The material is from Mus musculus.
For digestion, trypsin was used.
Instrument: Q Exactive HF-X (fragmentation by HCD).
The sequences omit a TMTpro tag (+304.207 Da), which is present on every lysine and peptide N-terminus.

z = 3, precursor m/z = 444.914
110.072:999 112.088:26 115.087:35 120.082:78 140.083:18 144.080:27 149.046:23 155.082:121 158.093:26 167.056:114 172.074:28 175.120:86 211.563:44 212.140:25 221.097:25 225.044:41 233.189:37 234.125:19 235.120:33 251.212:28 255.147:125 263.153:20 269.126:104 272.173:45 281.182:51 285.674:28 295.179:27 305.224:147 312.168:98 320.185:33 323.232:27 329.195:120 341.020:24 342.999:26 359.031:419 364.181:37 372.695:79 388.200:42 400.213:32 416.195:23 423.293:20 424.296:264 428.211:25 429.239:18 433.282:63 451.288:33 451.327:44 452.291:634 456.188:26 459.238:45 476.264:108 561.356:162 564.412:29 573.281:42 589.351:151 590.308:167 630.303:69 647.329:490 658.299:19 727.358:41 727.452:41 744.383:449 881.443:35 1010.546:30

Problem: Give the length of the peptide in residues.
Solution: Number of residues: 9.

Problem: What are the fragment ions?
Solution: 175.120: y1, 272.173: y2, 329.195: y3, 476.264: y4, 590.308: y5, 647.329: y6, 744.383: y7, 372.695: y7++, 881.443: y8, 589.351: b2, 295.179: b2++, 429.239: b5++, 158.093: y1-NH3, 255.147: y2-NH3, 312.168: y3-NH3, 459.238: y4-NH3, 573.281: y5-NH3, 630.303: y6-NH3, 727.358: y7-NH3, 364.181: y7-NH3++, 561.356: a2, 155.082: int(PG), 172.074: int(GN), 235.120: int(HP), 269.126: int(PGN), 416.195: int(PGNF), 110.072: Imm-H, 112.088: Imm-R-NH3, 120.082: Imm-F

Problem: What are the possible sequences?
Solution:
1. FHPGNFGPR | 99%

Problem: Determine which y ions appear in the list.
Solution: y1, y2, y3, y4, y5, y6, y7 and y8.

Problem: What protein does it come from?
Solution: Small ribosomal subunit protein mS25 (Mrps25, Q9D125), residues 124 to 132.

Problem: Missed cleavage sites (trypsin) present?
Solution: It has none.

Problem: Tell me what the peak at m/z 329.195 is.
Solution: m/z 329.195 is due to y3, that is, the last 3 residues (GPR), charge 1+.